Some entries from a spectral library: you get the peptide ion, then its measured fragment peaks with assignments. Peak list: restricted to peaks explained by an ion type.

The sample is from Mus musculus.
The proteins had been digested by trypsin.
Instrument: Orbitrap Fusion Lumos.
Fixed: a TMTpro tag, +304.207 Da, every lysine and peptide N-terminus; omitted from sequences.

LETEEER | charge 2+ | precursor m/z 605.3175
304.161 / 1.00 "y2"
175.119 / 0.99 "y1"
777.429 / 0.48 "b4"
663.294 / 0.43 "y5"
906.471 / 0.40 "b5"
547.341 / 0.33 "b2"
305.214 / 0.32 "cleaved tag"
433.204 / 0.30 "y3"
418.298 / 0.30 "b1"
648.388 / 0.21 "b3"
158.092 / 0.18 "y1-17"
792.337 / 0.15 "y6"
287.135 / 0.15 "y2-17"
390.304 / 0.13 "a1"
596.312 / 0.09 "parent-18(2+)"
749.435 / 0.08 "a4"
878.477 / 0.08 "a5"
259.092 / 0.08 "int(EE)"
112.087 / 0.07 "immonium R-17"
562.245 / 0.06 "y4"
231.097 / 0.06 "int(ET)"
630.376 / 0.05 "b3-18"
286.151 / 0.05 "y2-18"
342.130 / 0.04 "int(ETE-18)"
157.108 / 0.04 "y1-18"
360.139 / 0.04 "int(ETE)"
213.087 / 0.04 "int(ET-18)"
759.419 / 0.04 "b4-18"
416.176 / 0.04 "y3-17"
241.081 / 0.04 "int(EE-18)"
519.345 / 0.04 "a2"
620.393 / 0.04 "a3"
415.195 / 0.04 "y3-18"
489.183 / 0.03 "int(ETEE)"
774.322 / 0.03 "y6-18"
Match probability: 0.99

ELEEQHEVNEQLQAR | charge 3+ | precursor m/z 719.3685
110.071 / 1.00 "immonium H"
957.509 / 0.78 "y8"
933.484 / 0.74 "b5"
1086.552 / 0.73 "y9"
858.441 / 0.62 "y7"
805.424 / 0.57 "b4"
676.383 / 0.54 "b3"
434.257 / 0.35 "b1"
1223.609 / 0.34 "y10"
547.340 / 0.32 "b2"
175.119 / 0.24 "y1"
1199.585 / 0.23 "b7"
615.356 / 0.22 "y5"
744.400 / 0.17 "y6"
1070.542 / 0.16 "b6"
249.098 / 0.15 "int(HE-18)"
905.489 / 0.15 "a5"
267.108 / 0.14 "int(HE)"
1068.540 / 0.12 "y9-18"
487.298 / 0.12 "y4"
374.214 / 0.10 "y3"
777.430 / 0.09 "a4"
246.156 / 0.09 "y2"
372.151 / 0.08 "int(NEQ)"
841.416 / 0.08 "y7-17"
1042.548 / 0.07 "a6"
239.114 / 0.07 "int(HE-28)"
648.387 / 0.07 "a3"
242.150 / 0.07 "int(QL)"
1171.590 / 0.06 "a7"
158.092 / 0.06 "y1-17"
1480.711 / 0.06 "y12"
598.332 / 0.05 "y5-17"
1334.645 / 0.05 "y11-17"
357.188 / 0.05 "y3-17"
1298.653 / 0.05 "b8"
395.168 / 0.05 "int(EQH)"
726.389 / 0.05 "y6-18"
1541.740 / 0.05 "b10"
940.483 / 0.05 "y8-17"
1351.666 / 0.04 "y11"
485.236 / 0.04 "int(NEQL)"
244.093 / 0.04 "int(NE)"
305.214 / 0.04 "cleaved tag"
406.262 / 0.04 "a1"
348.166 / 0.04 "int(HEV-18)"
1182.562 / 0.04 "b7-17"
1609.753 / 0.04 "y13"
258.108 / 0.04 "int(EQ)"
519.345 / 0.04 "a2"
915.469 / 0.04 "b5-18"
1052.532 / 0.03 "b6-18"
229.129 / 0.03 "y2-17"
1206.588 / 0.03 "y10-17"
266.124 / 0.03 "int(QH)"
1333.650 / 0.03 "y11-18"
325.150 / 0.03 "int(EVN-18)"
1412.694 / 0.03 "b9"
343.161 / 0.03 "int(EVN)"
470.273 / 0.03 "y4-17"
471.220 / 0.03 "int(VNEQ)"
366.177 / 0.02 "int(HEV)"
377.156 / 0.02 "int(EQH-18)"
524.209 / 0.02 "int(EEQH)"
1463.694 / 0.02 "y12-17"
1669.796 / 0.02 "b11"
214.118 / 0.02 "int(VN)"
112.087 / 0.02 "immonium R-17"
238.129 / 0.02 "int(QH-28)"
Match probability: 0.99

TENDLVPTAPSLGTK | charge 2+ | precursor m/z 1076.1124
976.528 / 1.00 "b6"
764.375 / 0.93 "b4"
877.459 / 0.81 "b5"
1175.695 / 0.80 "y9"
906.559 / 0.76 "y6"
609.390 / 0.32 "y3"
451.320 / 0.26 "y1"
305.214 / 0.14 "cleaved tag"
948.532 / 0.14 "a6"
722.475 / 0.12 "y4"
849.465 / 0.12 "a5"
552.367 / 0.11 "y2"
406.262 / 0.11 "b1"
1157.686 / 0.10 "y9-18"
649.348 / 0.08 "b3"
535.306 / 0.08 "b2"
1174.633 / 0.07 "b8"
888.546 / 0.07 "y6-18"
1274.761 / 0.06 "y10"
958.517 / 0.05 "b6-18"
809.507 / 0.05 "y5"
1078.644 / 0.05 "y8"
1245.659 / 0.04 "b9"
252.135 / 0.03 "int(PTA-18)"
1227.661 / 0.03 "b9-18"
859.452 / 0.03 "b5-18"
507.311 / 0.03 "a2"
747.351 / 0.02 "b4-17"
534.357 / 0.02 "y2-18"
567.312 / 0.02 "int(PTAPSL)"
270.144 / 0.02 "int(PTA)"
456.248 / 0.02 "int(PSLGT)"
1067.106 / 0.02 "parent-18(2+)"
Match probability: 0.99

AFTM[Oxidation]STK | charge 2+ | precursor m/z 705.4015
376.251 / 1.00 "b1"
451.319 / 0.71 "y1"
305.214 / 0.45 "cleaved tag"
639.398 / 0.41 "y3"
624.366 / 0.39 "b3"
970.549 / 0.36 "y6-64"
523.319 / 0.35 "b2"
348.256 / 0.35 "a1"
722.435 / 0.29 "y4-64"
823.483 / 0.29 "y5-64"
552.366 / 0.27 "y2"
495.324 / 0.22 "a2"
707.403 / 0.17 "b4-64"
794.434 / 0.16 "b5-64"
596.372 / 0.15 "a3"
887.479 / 0.09 "y5"
895.481 / 0.08 "b6-64"
1034.552 / 0.07 "y6"
858.431 / 0.06 "b5"
535.342 / 0.05 "y2-17"
771.402 / 0.05 "b4"
786.435 / 0.05 "y4"
606.356 / 0.05 "b3-18"
941.466 / 0.04 "b6-18"
621.391 / 0.03 "y3-18"
Match probability: 0.99

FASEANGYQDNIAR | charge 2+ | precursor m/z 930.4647
473.282 / 1.00 "y4"
452.282 / 0.53 "b1"
305.214 / 0.49 "cleaved tag"
175.118 / 0.48 "y1"
1408.643 / 0.37 "y13"
1121.528 / 0.33 "y10"
136.075 / 0.22 "immonium Y"
1337.608 / 0.22 "y12"
424.287 / 0.21 "a1"
523.318 / 0.19 "b2"
246.155 / 0.18 "y2"
936.449 / 0.15 "y8"
924.473 / 0.13 "b6"
921.465 / 0.13 "parent-18(2+)"
588.307 / 0.11 "y5"
1033.468 / 0.11 "y9-17"
810.429 / 0.10 "b5"
739.384 / 0.10 "b4"
359.240 / 0.10 "y3"
1144.561 / 0.10 "b8"
456.256 / 0.09 "y4-17"
610.351 / 0.09 "b3"
1387.651 / 0.09 "b10"
1250.570 / 0.09 "y11"
1050.492 / 0.08 "y9"
981.497 / 0.08 "b7"
1391.613 / 0.08 "y13-17"
229.130 / 0.07 "y2-17"
Match probability: 0.99